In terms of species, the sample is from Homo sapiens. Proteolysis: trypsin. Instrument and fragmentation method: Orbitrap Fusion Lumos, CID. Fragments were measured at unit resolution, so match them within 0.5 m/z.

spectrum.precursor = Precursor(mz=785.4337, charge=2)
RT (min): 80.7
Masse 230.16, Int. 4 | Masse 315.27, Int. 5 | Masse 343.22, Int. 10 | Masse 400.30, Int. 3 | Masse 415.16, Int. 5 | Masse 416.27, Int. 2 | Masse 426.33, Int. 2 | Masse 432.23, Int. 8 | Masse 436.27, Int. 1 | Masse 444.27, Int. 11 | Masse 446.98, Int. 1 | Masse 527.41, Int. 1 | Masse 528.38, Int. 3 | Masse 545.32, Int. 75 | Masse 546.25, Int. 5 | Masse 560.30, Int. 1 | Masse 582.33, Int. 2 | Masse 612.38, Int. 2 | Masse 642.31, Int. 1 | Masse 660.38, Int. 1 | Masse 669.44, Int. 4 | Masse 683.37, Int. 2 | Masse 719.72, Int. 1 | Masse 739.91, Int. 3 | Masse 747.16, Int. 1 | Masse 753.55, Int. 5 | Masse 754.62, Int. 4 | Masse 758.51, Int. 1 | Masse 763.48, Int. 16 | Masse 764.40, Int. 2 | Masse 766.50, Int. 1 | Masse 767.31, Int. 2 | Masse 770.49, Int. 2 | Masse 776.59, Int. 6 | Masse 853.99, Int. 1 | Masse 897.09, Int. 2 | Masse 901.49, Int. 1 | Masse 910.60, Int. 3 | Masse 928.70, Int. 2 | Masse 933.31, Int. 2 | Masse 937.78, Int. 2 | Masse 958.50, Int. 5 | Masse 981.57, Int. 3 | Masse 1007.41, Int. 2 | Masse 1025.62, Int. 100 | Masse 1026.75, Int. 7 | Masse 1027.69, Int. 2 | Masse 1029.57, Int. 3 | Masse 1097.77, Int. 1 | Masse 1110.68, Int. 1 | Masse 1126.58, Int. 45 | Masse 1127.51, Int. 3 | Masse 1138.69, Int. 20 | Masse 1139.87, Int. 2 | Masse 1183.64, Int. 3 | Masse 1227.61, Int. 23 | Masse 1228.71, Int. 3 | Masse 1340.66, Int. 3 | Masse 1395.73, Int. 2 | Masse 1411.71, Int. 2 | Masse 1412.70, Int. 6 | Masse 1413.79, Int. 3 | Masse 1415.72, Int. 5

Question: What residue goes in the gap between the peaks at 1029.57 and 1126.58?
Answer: The difference is 97.01, which corresponds to proline (P), residue mass 97.05.

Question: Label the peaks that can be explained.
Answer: {"a1": 315.27, "b1": 343.22, "y3-NH3": 415.16, "b2-H2O": 426.33, "y3": 432.23, "b2": 444.27, "y4-NH3": 528.38, "y4": 545.32, "y4 13C": 546.25, "b4": 612.38, "b5": 669.44, "precursor-H2O++": 776.59, "b7": 910.60, "y8": 958.50, "b8": 1025.62, "b8 13C": 1026.75, "y9": 1029.57, "y10": 1126.58, "y10 13C": 1127.51, "b9": 1138.69, "b9 13C": 1139.87, "y11": 1227.61, "y11 13C": 1228.71, "b11": 1395.73}

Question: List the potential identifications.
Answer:
  (tmt)-ITPAGLQDLPC(cam)R | 99%

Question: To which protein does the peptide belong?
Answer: F-box/LRR-repeat protein 6 (FBXL6, Q8N531), residues 397 to 408.

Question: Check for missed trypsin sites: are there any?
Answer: None present.